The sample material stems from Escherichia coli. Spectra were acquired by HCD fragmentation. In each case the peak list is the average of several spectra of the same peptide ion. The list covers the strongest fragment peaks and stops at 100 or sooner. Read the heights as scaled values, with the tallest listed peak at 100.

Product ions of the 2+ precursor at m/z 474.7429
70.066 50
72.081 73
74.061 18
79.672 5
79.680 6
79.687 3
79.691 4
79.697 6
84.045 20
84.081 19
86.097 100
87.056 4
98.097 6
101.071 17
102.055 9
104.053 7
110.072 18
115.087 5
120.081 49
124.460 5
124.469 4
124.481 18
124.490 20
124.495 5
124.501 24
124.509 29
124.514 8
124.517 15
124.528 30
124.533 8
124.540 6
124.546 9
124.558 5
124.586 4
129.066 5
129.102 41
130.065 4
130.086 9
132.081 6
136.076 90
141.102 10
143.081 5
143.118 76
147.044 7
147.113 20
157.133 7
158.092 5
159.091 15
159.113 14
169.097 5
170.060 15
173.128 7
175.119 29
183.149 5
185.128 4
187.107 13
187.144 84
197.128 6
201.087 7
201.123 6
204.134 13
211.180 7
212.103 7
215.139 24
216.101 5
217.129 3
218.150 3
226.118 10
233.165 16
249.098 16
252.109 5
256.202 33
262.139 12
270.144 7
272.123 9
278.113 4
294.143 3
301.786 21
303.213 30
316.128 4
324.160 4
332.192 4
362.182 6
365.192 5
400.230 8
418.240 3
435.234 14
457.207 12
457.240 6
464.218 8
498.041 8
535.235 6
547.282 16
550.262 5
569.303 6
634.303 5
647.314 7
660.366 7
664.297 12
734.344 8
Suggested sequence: TLSPDYPR
Confidence: 99%
PTMs: none | Chemical formula: C42H65N11O14 | Theoretical neutral mass: 947.4712 Da | Bond coverage: 5 of 7 | Residues the ladder does not order: T1-L2, Y6-P7
Peaks accounted for: 70.066: P immonium; 74.061: a_1; 86.097: L/I immonium; 136.076: Y immonium; 158.092: y_1-17; 175.119: y_1; 187.144: a_2; 197.128: b_2-18; 215.139: b_2; 324.160: y_5(2+); 435.234: y_3; 550.262: y_4; 647.314: y_5; 734.344: y_6